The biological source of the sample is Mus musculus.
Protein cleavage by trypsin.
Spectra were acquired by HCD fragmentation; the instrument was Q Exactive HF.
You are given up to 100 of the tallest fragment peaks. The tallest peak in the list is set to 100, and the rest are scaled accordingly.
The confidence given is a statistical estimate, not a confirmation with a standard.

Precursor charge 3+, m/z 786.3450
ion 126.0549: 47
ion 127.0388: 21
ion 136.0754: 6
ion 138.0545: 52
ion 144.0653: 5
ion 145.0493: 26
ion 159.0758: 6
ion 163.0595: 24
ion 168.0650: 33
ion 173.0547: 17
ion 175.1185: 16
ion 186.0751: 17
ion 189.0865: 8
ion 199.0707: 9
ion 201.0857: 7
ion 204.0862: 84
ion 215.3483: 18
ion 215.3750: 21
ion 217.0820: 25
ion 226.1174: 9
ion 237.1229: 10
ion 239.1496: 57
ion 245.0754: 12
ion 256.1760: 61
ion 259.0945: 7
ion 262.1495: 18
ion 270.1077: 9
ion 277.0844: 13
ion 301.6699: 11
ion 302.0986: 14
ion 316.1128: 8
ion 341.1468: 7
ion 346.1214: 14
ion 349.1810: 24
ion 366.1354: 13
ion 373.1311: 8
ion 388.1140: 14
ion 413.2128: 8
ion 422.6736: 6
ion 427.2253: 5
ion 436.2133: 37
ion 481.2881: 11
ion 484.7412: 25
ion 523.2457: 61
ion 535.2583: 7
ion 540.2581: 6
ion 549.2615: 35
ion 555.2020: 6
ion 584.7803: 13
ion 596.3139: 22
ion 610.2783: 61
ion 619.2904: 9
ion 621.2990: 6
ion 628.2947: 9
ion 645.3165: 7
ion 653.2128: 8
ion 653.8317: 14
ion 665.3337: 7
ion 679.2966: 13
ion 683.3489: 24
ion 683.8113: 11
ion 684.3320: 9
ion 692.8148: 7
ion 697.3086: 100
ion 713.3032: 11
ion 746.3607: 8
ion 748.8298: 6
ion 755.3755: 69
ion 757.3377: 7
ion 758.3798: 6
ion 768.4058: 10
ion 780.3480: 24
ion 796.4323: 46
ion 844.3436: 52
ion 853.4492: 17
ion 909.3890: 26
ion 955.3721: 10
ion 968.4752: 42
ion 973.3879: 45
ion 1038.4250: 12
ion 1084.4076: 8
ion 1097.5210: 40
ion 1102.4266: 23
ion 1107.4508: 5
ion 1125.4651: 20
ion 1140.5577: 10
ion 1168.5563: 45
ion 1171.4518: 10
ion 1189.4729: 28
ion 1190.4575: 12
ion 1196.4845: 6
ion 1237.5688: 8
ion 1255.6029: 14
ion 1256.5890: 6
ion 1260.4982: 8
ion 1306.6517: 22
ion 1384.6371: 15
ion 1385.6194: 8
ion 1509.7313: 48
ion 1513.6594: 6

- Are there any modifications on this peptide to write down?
  Yes; oxidation on M15.

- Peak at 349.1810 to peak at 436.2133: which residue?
  That is a gap of 87.0323, so it matches serine (S) (residue mass 87.0320).

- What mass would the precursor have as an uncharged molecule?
  (m/z − 1.00728) × 3 = 2356.013 Da.

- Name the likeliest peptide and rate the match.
  1. VRPQDSIGDEASEEM[Oxidation]SSSSSSR | 99%

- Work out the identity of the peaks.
  159.0758 [int(AS)], 173.0547 [int(GD)], 175.1185 [y1], 189.0865 [int(SE-CO)], 199.0707 [int(SE-H2O)], 201.0857 [int(EA)], 217.0820 [int(SE)], 226.1174 [int(PQ)], 239.1496 [b2-NH3], 245.0754 [int(DE)], 256.1760 [b2], 262.1495 [y2], 277.0844 [int(EM[Oxidation])], 302.0986 [int(GDE)], 316.1128 [int(DEA)], 341.1468 [int(PQD)], 346.1214 [int(SEE)], 349.1810 [y3], 373.1311 [int(GDEA)], 422.6736 [y8^2], 427.2253 [b8^2], 436.2133 [y4], 481.2881 [b4], 484.7412 [b9^2], 523.2457 [y5], 540.2581 [b10-H2O^2], 549.2615 [b10^2], 584.7803 [b11^2], 596.3139 [b5], 610.2783 [y6], 619.2904 [b12-H2O^2], 628.2947 [b12^2], 665.3337 [b6-H2O], 679.2966 [y7-H2O], 683.3489 [b6], 683.8113 [b13-H2O^2], 692.8148 [b13^2], 697.3086 [y7], 748.8298 [b14-NH3^2], 757.3377 [b14^2], 780.3480 [precursor-H2O^3], 796.4323 [b7], 844.3436 [y8], 853.4492 [b8], 909.3890 [y9-CH4SO], 955.3721 [y9-H2O], 968.4752 [b9], 973.3879 [y9], 1038.4250 [y10-CH4SO], 1084.4076 [y10-H2O], 1097.5210 [b10], 1102.4266 [y10], 1125.4651 [y11-CH4SO], 1140.5577 [a11], 1168.5563 [b11], 1171.4518 [y11-H2O], 1189.4729 [y11], 1237.5688 [b12-H2O], 1255.6029 [b12], 1260.4982 [y12], 1384.6371 [b13], 1513.6594 [b14]

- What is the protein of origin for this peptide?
  Seminal vesicle secretory protein 4 (Svs4, P18419), residues 57 to 78.

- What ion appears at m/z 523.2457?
  The ion at m/z 523.2457 is y5, corresponding to the last 5 residues (SSSSR), charge 1+.

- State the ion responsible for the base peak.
  The ion y7 gives the peak at m/z 697.3086; it corresponds to the last 7 residues (SSSSSSR), charge 1+.